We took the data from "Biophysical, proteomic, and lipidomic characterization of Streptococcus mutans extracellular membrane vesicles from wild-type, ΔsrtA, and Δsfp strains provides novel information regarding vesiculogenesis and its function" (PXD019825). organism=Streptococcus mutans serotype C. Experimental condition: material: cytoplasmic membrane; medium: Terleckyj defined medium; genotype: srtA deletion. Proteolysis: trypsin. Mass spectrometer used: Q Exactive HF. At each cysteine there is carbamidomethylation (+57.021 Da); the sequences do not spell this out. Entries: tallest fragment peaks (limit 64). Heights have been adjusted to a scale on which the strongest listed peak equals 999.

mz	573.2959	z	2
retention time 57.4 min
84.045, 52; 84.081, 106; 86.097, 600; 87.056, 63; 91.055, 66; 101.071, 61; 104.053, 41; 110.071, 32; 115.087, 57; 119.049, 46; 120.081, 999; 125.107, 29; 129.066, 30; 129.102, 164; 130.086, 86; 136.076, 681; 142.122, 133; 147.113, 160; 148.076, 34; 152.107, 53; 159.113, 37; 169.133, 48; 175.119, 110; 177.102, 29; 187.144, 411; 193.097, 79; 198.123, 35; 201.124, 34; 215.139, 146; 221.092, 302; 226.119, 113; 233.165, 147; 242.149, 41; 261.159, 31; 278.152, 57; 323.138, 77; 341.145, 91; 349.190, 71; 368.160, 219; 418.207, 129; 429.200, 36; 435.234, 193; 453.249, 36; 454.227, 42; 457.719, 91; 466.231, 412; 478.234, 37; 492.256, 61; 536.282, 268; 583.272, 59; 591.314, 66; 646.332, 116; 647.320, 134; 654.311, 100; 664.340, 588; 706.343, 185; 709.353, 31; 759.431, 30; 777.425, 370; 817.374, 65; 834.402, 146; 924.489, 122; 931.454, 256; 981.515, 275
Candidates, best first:
- LTPQDLEAMK [99%]
Modified residues: none
Matched intensity: 38%
Bond coverage: 8 of 9
Precursor neutral mass: 1144.577 Da
Fragment matches:
84.045 imm. E-H2O
84.081 imm. K-NH3
86.097 imm. L/I
101.071 imm. Q
104.053 imm. M
129.102 y1-H2O
130.086 y1-NH3
147.113 y1
187.144 a2
215.139 b2
278.152 y2
341.145 internal PQD
349.190 y3
429.200 internal DLEA
454.227 internal PQDL
457.719 y8-NH3++
466.231 y8++
478.234 y4
583.272 internal PQDLE
591.314 y5
654.311 internal PQDLEA
706.343 y6
817.374 y7-NH3
834.402 y7
931.454 y8
Apparently also in the isolation window: YGFIQTPYR, 2+, precursor 572.79. Ions: y1 175.119, b2 221.092, b3 368.160, y3 435.234, y4 536.282, y5 664.340, y6 777.425, y7 924.489, y8 981.515